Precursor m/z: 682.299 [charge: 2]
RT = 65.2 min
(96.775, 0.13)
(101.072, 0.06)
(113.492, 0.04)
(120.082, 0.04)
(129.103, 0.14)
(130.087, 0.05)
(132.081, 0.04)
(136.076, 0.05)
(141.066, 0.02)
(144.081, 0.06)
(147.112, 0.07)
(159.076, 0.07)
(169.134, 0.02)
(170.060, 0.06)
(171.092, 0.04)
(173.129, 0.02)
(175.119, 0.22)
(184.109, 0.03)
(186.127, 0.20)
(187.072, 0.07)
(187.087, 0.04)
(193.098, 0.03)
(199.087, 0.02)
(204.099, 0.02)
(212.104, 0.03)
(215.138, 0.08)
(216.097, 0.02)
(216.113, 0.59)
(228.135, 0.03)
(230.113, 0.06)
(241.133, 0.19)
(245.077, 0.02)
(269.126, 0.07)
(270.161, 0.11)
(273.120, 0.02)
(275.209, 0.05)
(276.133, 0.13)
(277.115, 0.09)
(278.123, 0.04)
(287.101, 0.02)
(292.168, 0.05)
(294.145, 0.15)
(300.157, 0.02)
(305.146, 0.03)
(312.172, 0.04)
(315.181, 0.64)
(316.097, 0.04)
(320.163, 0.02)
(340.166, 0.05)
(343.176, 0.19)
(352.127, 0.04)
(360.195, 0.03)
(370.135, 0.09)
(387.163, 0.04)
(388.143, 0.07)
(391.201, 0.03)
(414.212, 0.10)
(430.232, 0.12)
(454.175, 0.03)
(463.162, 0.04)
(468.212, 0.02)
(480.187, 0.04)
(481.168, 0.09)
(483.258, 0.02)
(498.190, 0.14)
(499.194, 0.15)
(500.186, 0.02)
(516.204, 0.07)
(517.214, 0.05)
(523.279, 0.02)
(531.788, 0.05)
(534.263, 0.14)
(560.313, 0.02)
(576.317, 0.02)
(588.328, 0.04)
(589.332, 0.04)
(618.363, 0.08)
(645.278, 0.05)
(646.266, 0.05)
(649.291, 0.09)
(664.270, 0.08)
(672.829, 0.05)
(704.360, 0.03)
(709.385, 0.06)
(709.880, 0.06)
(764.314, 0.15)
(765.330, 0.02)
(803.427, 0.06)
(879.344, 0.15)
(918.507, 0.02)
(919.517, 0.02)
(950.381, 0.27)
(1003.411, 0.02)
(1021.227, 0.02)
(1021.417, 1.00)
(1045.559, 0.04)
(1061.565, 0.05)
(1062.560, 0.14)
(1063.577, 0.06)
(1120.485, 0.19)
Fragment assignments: internal-AD-CO = 159.076; y1 = 175.119; internal-AD = 187.072; a1 = 216.113; internal-SNA = 273.120; a2 = 315.181; b2 = 343.176; y3 = 360.195; b3 = 414.212; y5 = 534.263; y6 = 649.291; y7 = 764.314; y8 = 879.344; y9 = 950.381; y10-H2O = 1003.411; y10 = 1021.417; y11 = 1120.485
Best candidate: (+57.02)-WVAADDDSSNAR
Conf.: very likely
Close rivals: n/a
Intensity explained: 46%
Cleavages seen: 9 of 11
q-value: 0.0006
Residues whose order the peaks leave open: N10-A11

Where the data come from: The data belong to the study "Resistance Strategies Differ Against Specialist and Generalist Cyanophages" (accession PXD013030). Conditions of this sample: organism: Synechococcus; treatment: cyanophage infection. Proteins were subjected to digestion with trypsin. Acquired on Q Exactive with HCD.